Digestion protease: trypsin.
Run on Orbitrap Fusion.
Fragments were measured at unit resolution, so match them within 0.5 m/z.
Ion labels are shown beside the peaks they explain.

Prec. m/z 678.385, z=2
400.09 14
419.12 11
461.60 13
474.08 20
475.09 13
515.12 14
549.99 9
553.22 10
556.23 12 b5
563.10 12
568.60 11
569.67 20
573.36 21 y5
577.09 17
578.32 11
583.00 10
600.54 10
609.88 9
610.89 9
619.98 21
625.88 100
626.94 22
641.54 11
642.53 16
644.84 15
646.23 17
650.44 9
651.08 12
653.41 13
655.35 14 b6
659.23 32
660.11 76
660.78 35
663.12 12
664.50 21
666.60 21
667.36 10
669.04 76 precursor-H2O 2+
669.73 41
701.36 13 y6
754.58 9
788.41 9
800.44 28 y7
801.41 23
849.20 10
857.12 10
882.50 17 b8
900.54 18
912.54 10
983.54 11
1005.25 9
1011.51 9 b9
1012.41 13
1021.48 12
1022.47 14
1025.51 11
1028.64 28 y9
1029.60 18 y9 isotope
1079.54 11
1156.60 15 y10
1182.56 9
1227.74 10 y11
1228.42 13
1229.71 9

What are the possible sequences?
KAQEVVQVEAVR (99%)